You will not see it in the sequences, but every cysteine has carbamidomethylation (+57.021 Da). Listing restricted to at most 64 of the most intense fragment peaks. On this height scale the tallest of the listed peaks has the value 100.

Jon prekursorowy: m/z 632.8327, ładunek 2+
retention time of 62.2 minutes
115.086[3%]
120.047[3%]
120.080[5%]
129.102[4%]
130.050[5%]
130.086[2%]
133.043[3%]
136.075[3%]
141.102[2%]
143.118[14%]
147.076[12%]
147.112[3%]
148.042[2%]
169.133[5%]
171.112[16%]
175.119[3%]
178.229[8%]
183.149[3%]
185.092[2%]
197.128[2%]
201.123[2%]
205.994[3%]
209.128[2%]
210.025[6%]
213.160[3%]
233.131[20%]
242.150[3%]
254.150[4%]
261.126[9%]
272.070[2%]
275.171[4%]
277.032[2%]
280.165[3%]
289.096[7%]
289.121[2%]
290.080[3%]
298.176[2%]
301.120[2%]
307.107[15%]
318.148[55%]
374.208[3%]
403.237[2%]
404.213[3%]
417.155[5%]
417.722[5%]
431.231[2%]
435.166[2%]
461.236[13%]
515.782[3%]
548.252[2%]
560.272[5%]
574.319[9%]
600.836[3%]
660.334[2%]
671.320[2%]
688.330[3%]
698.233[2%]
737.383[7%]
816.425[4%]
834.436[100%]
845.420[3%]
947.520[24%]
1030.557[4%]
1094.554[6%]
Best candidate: GIM(ox)LPYLGEGAK (secure)
Modified residues: oxidation on M3
Molecular formula: C57H93N13O17S
Theoretical neutral mass: 1263.6533 Da
Share of listed intensity explained: 70%
Bond coverage: 9 of 11
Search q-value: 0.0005
Observed mass: 1263.651 Da
Order not shown by the fragments: G1-I2, G10-A11
Peak labels: y_8 (834.436); b_3 (318.148); y_9 (947.520); internal-IM(ox)-CO (233.131); b_2 (171.112); a_2 (143.118); y_5 (461.236); y_6 (574.319); internal-IM(ox) (261.126); y_7 (737.383); y_10 (1094.554); y_8++ (417.722); internal-PYLGE (560.272); y_10-CH4SO (1030.557); y_8-H2O (816.425); b_3-CH4SO (254.150); y_1-H2O (129.102); y_3 (275.171); internal-IM(ox)L (374.208); y_1 (147.112); p-CH4SO++ (600.836); immonium Y (136.075); y_4 (404.213); b_4 (431.231); a_4 (403.237); y_2-NH3 (201.123); y_1-NH3 (130.086)

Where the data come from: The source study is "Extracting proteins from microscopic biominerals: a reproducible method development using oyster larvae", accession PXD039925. Biological source: Magallana hongkongensis. Digestion enzyme: trypsin. Precursors were fragmented using HCD; instrument: Orbitrap Fusion Lumos.